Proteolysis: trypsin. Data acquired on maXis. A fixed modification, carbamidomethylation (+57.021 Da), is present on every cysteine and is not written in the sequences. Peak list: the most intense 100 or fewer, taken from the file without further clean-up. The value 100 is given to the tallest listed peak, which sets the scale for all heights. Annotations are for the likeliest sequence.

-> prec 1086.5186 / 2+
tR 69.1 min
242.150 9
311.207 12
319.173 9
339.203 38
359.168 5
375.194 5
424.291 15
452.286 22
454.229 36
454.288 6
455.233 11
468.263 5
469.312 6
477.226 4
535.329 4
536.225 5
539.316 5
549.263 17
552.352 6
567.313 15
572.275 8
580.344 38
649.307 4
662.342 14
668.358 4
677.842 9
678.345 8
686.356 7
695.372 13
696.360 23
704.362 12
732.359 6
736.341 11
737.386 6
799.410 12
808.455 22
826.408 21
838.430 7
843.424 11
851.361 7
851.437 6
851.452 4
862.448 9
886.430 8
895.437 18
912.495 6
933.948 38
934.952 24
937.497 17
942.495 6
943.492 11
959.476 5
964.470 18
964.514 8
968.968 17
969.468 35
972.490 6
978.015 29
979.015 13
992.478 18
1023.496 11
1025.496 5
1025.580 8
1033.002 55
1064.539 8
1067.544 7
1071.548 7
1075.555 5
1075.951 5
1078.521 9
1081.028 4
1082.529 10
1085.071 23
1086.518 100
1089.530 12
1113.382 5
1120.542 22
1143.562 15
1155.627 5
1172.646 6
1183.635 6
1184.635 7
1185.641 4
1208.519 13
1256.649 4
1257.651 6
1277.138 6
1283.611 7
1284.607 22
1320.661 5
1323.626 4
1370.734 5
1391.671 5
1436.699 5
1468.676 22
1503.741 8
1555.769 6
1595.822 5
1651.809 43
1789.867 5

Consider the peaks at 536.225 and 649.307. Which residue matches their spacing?
The distance between the peaks is 113.082, which fits the residue mass of leucine or isoleucine (L/I), 113.084.

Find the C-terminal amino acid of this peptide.
R = arginine.

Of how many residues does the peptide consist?
Residue count: 19.

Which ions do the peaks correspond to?
536.225 [y4], 649.307 [y5 +L], 736.341 [y6 +S], 851.361 [y7 +D], 1208.519 [y10 +DEI], 1468.676 [y12 +FI], 933.948 [y16++], 969.468 [y17++ +A], 704.362 [b7], 851.437 [b8 +F], 964.514 [b9 +I], 1436.699 [b13], 359.168 [y3-NH3], 686.356 [b7-H2O], 1086.518 [p++]

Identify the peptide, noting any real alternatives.
AYAPSTIFIDEIDSLCNSR
Chance of being right: 99%
Other candidates: -

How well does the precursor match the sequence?
The expected m/z is 1086.5175, making the error +1.0 ppm.

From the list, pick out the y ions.
y4, y5, y6, y7, y10, y12, y16 and y17.

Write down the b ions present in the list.
b7, b8, b9 and b13.